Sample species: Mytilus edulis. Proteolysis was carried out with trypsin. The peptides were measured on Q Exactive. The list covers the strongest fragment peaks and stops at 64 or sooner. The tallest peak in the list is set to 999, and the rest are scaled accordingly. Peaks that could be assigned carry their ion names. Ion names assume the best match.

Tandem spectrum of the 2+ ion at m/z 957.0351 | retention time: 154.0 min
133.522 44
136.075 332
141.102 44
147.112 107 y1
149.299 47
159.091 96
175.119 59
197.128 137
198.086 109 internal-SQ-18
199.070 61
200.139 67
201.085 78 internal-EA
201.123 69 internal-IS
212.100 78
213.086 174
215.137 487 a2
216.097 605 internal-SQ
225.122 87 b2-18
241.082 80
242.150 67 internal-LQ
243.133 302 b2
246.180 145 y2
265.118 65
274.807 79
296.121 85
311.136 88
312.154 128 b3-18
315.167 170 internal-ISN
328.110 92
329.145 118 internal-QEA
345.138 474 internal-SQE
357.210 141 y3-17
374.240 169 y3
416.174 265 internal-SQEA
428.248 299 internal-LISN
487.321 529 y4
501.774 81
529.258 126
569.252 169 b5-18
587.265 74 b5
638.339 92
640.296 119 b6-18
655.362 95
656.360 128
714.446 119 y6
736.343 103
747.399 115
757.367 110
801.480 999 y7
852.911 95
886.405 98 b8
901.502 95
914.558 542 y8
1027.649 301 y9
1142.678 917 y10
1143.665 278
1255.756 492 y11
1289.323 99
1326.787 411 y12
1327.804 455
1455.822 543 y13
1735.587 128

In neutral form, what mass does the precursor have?
1912.056 Da, i.e. (m/z − 1.00728) × 2.

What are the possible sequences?
1) EISQEALDLISNLLQVK (99%)

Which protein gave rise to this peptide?
Serine/threonine-protein kinase (MEDL_68770, A0A8S3VJV4), residues 741 to 757.

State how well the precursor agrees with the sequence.
Calc. m/z 957.0331, error +2.1 ppm.

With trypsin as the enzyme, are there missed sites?
No, none.

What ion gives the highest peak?
Ion: y7. m/z: 801.480. Corresponds to the last 7 residues (SNLLQVK), charge 1+.